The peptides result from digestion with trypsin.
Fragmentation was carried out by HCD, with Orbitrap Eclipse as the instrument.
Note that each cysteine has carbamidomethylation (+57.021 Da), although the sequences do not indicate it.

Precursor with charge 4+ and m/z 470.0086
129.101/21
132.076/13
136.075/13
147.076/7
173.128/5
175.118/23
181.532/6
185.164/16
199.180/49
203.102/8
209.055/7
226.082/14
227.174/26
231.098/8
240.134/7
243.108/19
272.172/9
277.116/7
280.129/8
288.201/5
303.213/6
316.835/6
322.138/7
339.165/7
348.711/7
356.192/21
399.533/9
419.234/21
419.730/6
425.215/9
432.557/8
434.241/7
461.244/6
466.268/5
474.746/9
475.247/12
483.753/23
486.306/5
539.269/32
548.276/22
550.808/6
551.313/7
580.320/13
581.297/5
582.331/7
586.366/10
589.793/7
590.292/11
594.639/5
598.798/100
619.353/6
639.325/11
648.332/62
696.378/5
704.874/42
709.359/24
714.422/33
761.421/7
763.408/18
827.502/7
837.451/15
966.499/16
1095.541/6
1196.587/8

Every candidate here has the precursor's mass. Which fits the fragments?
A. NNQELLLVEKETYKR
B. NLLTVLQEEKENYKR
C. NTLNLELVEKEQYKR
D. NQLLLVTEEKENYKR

Choice D (NQLLLVTEEKENYKR). b and y ions matched to peaks: 4 for A, 11 for B, 3 for C and 19 for D.

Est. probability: 99%
What each peak is: 598.798: y9^2+; 648.332: y10^2+; 199.180: int LL-28; 704.874: y11^2+; 539.269: y8-18^2+; 227.174: int LL; 709.359: y5; 175.118: y1; 483.753: y7^2+; 548.276: y8^2+; 356.192: b3; 419.234: y6^2+; 243.108: b2; 966.499: y7; 837.451: y6; 226.082: b2-17; 580.320: y4; 136.075: imm Y; 639.325: y10-18^2+; 399.533: y9^3+; 474.746: y7-18^2+; 203.102: int TE-28; 1196.587: y9; 231.098: int TE; 432.557: y10^3+; 761.421: y12^2+; 589.793: y9-18^2+; 339.165: b3-17; 303.213: y2; 1095.541: y8